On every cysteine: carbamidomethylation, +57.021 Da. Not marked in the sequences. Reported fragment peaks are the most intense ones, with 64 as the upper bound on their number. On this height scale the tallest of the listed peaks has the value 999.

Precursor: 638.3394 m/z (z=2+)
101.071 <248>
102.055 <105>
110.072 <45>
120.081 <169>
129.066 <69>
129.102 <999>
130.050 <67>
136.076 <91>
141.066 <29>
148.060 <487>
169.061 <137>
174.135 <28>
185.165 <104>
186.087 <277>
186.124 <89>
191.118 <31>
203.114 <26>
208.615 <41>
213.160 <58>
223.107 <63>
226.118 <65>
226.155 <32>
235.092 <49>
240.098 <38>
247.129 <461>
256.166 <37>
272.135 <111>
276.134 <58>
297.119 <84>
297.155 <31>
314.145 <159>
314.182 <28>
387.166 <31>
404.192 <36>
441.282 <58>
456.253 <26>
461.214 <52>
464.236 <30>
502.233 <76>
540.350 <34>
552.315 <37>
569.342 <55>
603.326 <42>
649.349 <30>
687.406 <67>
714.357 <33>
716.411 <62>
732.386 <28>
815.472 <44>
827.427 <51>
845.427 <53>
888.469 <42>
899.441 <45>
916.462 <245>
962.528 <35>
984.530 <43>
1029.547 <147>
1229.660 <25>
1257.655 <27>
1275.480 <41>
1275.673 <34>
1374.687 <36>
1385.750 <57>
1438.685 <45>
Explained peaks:
| m/z | ion |
|---|---|
| 148.060 | y1 |
| 247.129 | y2 |
| 687.406 | y7 |
| 962.528 | y9 |
| 186.087 | b2 |
| 314.145 | b3 |
| 461.214 | b4 |
| 845.427 | b8 |
| 916.462 | b9 |
| 1029.547 | b10 |
| 130.050 | y1-H2O |
| 169.061 | b2-NH3 |
| 297.119 | b3-NH3 |
| 899.441 | b9-NH3 |
| 888.469 | a9 |
| 1275.673 | precursor |
| 185.165 | internal-IV-CO |
| 186.124 | internal-GK |
| 213.160 | internal-IV |
| 256.166 | internal-AAI |
| 276.134 | internal-QF |
| 314.182 | internal-QGK |
| 404.192 | internal-QQF |
| 101.071 | imm. Q |
| 102.055 | imm. E |
| 120.081 | imm. F |
Shortlist:
1. GQQFQGKAAIVE: 99%
Mods: none; Molecular formula: C56H90N16O18; Precursor error: +1.8 ppm; Matched intensity: 56%; Bond coverage: 8 of 11; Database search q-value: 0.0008; Protein: Nuclear transport factor 2 (NUTF2, P61970); Organism: Homo sapiens; Neutral mass: 1274.664 Da

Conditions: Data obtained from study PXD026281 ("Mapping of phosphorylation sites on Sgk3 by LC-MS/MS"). Organism(s): Homo sapiens. The study maps phosphorylation sites on recombinant human Sgk3 kinase purified from two expression hosts, insect Sf9 cells and human HEK 293T cells, to check stimulation loop, turn motif and hydrophobic motif phosphorylation. Each purified protein was digested with GluC and analysed by LC-MS/MS. Sample details: strain: HEK 293T cells (expression host); material: purified recombinant Sgk3 protein; extract: GluC digest. The peptides result from digestion with Glu-C. Measurements were performed with Q Exactive as the instrument. These are deconvoluted peaks, so an ion of higher charge, the precursor included, can appear at its 1+ m/z.